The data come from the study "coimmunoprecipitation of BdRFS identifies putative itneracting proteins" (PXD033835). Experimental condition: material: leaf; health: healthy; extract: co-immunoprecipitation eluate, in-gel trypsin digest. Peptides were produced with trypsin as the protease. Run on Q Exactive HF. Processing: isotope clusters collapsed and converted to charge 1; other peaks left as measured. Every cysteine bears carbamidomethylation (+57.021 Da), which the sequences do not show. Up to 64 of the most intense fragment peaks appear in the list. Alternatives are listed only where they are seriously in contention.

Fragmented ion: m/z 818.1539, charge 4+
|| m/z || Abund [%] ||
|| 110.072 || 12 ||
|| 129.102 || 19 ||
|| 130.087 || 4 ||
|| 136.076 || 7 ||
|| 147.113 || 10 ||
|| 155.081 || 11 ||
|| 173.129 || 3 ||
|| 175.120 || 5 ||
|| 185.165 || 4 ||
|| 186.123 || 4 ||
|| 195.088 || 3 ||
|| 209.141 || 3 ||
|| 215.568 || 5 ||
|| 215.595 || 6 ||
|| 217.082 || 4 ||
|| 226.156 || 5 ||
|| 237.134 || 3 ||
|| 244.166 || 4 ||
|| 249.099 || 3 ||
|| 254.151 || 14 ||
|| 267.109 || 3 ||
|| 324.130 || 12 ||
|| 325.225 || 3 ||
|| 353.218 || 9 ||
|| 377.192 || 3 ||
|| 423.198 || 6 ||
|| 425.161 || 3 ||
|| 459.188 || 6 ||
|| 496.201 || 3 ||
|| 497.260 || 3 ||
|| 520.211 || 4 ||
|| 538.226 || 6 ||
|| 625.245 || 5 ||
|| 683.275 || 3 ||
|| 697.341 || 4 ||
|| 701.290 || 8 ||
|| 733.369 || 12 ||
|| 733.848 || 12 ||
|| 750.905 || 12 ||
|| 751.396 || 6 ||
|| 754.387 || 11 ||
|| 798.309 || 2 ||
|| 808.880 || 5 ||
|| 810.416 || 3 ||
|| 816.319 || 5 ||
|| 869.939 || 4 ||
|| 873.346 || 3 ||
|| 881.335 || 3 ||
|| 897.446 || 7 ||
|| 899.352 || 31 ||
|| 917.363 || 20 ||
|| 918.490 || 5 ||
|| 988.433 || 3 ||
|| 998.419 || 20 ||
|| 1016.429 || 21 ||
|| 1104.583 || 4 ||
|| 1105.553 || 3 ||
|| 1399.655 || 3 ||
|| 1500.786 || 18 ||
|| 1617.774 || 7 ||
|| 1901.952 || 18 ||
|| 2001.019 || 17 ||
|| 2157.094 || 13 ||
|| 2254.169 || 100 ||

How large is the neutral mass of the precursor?
3268.586 Da, obtained as 4 × (m/z − 1.00728).

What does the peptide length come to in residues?
It contains 30 residues.

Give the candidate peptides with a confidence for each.
EGHVDYDTVPGVVYTHPEVASVGKTEEQVK
Confidence: 0.98

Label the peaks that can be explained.
- 2254.17: y21+
- 899.35: b8-H2O+
- 1016.43: b9+
- 917.36: b8+
- 998.42: b9-H2O+
- 129.10: y1-H2O+
- 1500.79: y14+
- 1901.95: y17+
- 2001.02: y18+
- 254.15: int(VPG)
- 2157.09: y20+
- 110.07: H immonium
- 733.37: y6+
- 324.13: b3+
- 750.91: y14++
- 155.08: int(PG)
- 147.11: y1+
- 353.22: int(VPGV)
- 701.29: b6+
- 136.08: Y immonium
- 423.20: b4+
- 459.19: b8++
- 538.23: b5+
- 918.49: y8+
- 816.32: b7+
- 130.09: y1-NH3+
- 217.08: int(DT)
- 869.94: y16++
- 520.21: b5-H2O+
- 186.12: int(GK)
- 1104.58: y10+
- 237.13: int(HV)
- 209.14: int(HV-CO)
- 988.43: a9+
- 810.42: y15-H2O++
- 683.28: b6-H2O+
- 195.09: int(GH)
- 798.31: b7-H2O+

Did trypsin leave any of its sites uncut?
Uncut after K24; total 1.

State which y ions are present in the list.
y1, y6, y8, y10, y14, y16, y17, y18, y20 and y21.